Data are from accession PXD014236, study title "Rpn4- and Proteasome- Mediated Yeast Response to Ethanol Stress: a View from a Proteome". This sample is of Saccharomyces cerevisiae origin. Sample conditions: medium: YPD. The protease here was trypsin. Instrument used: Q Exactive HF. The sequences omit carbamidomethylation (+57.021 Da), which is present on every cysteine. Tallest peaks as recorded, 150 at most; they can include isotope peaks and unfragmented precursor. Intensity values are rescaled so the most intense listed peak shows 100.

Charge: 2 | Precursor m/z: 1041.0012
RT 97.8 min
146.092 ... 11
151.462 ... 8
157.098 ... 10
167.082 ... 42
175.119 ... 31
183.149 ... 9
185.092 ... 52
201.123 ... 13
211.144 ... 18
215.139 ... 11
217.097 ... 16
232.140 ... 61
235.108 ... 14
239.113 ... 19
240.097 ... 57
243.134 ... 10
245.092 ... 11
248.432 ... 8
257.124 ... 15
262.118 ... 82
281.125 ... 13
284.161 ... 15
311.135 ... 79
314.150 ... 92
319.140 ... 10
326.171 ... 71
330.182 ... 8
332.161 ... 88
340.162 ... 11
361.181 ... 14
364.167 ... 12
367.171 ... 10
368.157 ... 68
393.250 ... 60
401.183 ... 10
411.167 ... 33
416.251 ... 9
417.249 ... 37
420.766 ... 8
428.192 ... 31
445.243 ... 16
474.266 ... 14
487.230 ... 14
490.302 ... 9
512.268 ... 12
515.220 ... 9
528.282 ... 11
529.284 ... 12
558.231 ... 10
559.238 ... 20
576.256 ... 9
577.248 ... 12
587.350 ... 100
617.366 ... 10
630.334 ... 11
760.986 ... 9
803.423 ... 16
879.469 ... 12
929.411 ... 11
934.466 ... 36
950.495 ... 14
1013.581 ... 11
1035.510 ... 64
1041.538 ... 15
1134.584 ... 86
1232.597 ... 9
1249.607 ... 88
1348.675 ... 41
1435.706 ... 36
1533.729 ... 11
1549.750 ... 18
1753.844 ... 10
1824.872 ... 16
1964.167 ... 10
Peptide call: QQAGFNSVDVTMTDLLEGR (high, 99%)
Precursor mass error: -0.8 ppm | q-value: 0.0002 | Source protein: Phosphoribosylformylglycinamidine synthase (ADE6, P38972) | Observed mass: 2079.988 Da | Specificity: one end was not made by the enzyme | Residues whose order the peaks leave open: G4-F5, T13-D14
Explained peaks:
| m/z | ion |
|---|---|
| 175.12 | y(1) |
| 201.12 | internal VT |
| 215.14 | internal LE-CO |
| 232.14 | y(2) |
| 239.11 | b(2)-H2O |
| 240.10 | b(2)-NH3 |
| 243.13 | internal LE |
| 257.12 | b(2) |
| 262.12 | internal FN |
| 311.14 | b(3)-NH3 |
| 314.15 | internal VTM-H2O |
| 319.14 | internal GFN |
| 332.16 | internal VTM |
| 361.18 | y(3) |
| 367.17 | b(4)-H2O |
| 368.16 | b(4)-NH3 |
| 474.27 | y(4) |
| 515.22 | b(5)-NH3 |
| 587.35 | y(5) |
| 803.42 | y(7) |
| 929.41 | b(9)-H2O |
| 934.47 | y(8) |
| 1035.51 | y(9) |
| 1134.58 | y(10) |
| 1249.61 | y(11) |
| 1348.68 | y(12) |
| 1435.71 | y(13) |
| 1549.75 | y(14) |
| 1753.84 | y(16) |
| 1824.87 | y(17) |